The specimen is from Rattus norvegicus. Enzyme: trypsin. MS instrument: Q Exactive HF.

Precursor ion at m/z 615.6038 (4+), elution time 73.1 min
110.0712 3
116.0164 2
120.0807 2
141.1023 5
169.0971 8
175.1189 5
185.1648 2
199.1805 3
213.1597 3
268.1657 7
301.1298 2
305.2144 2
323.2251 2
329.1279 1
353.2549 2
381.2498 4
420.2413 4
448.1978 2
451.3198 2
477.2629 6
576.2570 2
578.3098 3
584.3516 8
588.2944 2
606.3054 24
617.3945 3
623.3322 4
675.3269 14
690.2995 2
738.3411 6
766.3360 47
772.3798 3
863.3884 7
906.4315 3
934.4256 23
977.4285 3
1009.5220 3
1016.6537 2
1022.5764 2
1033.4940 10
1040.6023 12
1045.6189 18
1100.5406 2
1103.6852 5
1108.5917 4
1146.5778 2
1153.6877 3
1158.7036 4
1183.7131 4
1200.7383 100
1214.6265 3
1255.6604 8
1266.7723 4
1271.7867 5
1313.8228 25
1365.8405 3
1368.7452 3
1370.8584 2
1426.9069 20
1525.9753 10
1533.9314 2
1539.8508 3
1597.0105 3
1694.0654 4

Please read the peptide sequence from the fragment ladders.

Taking the precursor at m/z 615.6038 with its charge of 4+, we get a neutral mass of 2458.386 Da.

Series: y; read from: C-terminus; start: water plus a proton (19.018):
y1 175.1189: +156.1011 = R
y? 584.3516: +409.2327 = a stretch that the mass alone does not identify
y? 1016.6537: +432.3021 = K(+304.21)
y? 1103.6852: +87.0315 = S
y? 1200.7383: +97.0531 = P
y? 1313.8228: +113.0845 = L/I
y? 1426.9069: +113.0841 = L/I
y? 1525.9753: +99.0684 = V
y? 1597.0105: +71.0352 = A
y? 1694.0654: +97.0549 = P
What is left from the last y ion to MH+: 765.33 = a stretch that the mass alone does not identify

Starting from a proton (1.007), the b series reads from the N-terminus:
b1 420.2413: +419.2340 = D with the terminal +304.21
b2 477.2629: +57.0216 = G
b3 606.3054: +129.0425 = E
b4 766.3360: +160.0306 = C(+57.02)
b5 863.3884: +97.0524 = P
b6 934.4256: +71.0372 = A
b7 1033.4940: +99.0684 = V
b8 1146.5778: +113.0838 = L/I

Result: (tmtpro)-DGEC(cam)PAVLLPSK(tmtpro)[409.2327 Da]R, incomplete where a mass is shown. L is written for L/I.

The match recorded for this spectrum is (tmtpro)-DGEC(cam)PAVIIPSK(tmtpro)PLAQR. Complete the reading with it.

PLAQ accounts for the 409.2327 gap (calc. 409.233).
Total: 2458.386 Da calculated, 2458.386 Da from the precursor.

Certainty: very high
Peak identities:
internal PA-28: 141.1023
internal PA: 169.0971
y1: 175.1189
internal VI-28: 185.1648
internal VI: 213.1597
internal PAV: 268.1657
whole tag: 305.2144
internal C(cam)PA: 329.1279
internal PAVI: 381.2498
b1: 420.2413
b2: 477.2629
a3: 578.3098
y5: 584.3516
b3-18: 588.2944
b3: 606.3054
internal PSK(tmtpro): 617.3945
a4: 738.3411
b4: 766.3360
b5: 863.3884
a6: 906.4315
b6: 934.4256
y6: 1016.6537
b7: 1033.4940
y7: 1103.6852
b8: 1146.5778
y8-17: 1183.7131
y8: 1200.7383
y9: 1313.8228
y10: 1426.9069
y11: 1525.9753
y12: 1597.0105
y13: 1694.0654